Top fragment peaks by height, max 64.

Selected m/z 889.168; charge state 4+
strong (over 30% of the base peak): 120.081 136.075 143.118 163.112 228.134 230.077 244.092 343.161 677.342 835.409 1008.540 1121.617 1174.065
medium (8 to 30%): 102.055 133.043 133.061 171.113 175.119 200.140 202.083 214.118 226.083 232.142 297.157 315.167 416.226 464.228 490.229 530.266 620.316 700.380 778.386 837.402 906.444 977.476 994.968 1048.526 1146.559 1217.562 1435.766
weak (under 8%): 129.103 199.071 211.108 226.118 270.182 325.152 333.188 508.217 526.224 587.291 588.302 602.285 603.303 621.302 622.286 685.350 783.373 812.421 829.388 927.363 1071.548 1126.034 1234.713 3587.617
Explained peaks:
* 102.055 = Imm-E
* 120.081 = Imm-F
* 175.119 = y1+
* 202.083 = a2+
* 214.118 = internal-VN
* 226.083 = internal-NE-H2O
* 230.077 = b2+
* 232.142 = y2+
* 244.092 = internal-NE
* 315.167 = a3+
* 325.152 = b3-H2O+
* 333.188 = y3+
* 343.161 = b3+
* 464.228 = y4+
* 490.229 = b4+
* 620.316 = y6+
* 677.342 = y7+
* 778.386 = y8+
* 835.409 = y9+
* 906.444 = y10+
* 977.476 = y11+
* 1048.526 = y12+
Candidate: NDLFLSEVFHQAMVDVNEEGTEAAAGTGGVMTGR picked at isotope +1
Assignment confidence: 0.90
Mods: none
Molecular formula: C150H234N42O54S2
Theoretical neutral mass: 3551.6297 Da
Bond coverage: 14 of 33
Source protein: Plasminogen activator inhibitor 2 (SERPINB2, P05120)
Organism: Homo sapiens
Measured neutral mass: 3552.643 Da (M+1 peak)
Residues the ladder does not order: N1-D2, L5-E22, G29-V30

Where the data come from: Organism: Homo sapiens. The digesting enzyme was trypsin. Precursor fragmentation: HCD.